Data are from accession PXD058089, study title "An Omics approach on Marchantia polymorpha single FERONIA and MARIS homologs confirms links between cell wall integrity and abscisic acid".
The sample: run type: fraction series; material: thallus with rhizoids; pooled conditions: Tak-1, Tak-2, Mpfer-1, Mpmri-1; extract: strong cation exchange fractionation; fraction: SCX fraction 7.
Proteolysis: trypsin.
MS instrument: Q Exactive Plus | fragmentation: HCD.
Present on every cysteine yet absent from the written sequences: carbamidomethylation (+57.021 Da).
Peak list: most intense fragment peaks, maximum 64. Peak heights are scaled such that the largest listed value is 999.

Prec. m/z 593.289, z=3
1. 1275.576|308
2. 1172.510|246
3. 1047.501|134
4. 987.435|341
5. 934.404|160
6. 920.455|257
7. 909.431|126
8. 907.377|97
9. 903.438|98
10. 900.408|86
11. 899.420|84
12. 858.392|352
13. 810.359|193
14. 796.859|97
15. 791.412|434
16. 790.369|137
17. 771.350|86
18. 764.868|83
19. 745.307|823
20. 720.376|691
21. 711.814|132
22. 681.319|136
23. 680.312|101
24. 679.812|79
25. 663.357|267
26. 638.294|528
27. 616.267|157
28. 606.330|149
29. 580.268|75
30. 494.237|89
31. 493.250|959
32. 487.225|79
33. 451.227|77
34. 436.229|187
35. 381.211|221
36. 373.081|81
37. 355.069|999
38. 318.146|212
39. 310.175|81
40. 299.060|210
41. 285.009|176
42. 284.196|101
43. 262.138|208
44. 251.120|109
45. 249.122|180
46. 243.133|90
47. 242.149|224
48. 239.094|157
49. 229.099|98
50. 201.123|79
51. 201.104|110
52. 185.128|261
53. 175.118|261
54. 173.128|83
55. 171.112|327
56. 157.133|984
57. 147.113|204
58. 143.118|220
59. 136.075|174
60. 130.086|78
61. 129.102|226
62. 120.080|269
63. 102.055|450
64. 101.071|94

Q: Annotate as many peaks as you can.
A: 175.118 = y1 +R | 436.229 = y4 +GGF | 493.250 = y5 +G | 606.330 = y6 +L | 663.357 = y7 +G | 720.376 = y8 +G | 791.412 = y9 +A | 920.455 = y10 +E | 487.225 = b4 | 616.267 = b5 +E | 745.307 = b6 +E | 858.392 = b7 +I | 987.435 = b8 +E | 1172.510 = b11 +AGG | 102.055 = immonium E | 120.080 = immonium F

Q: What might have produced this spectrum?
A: DRTNEEIEAGGLGGGFR (0.99)

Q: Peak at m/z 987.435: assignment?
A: The peak at m/z 987.435 is the ion b8, which here means the first 8 residues (DRTNEEIE), charge 1+.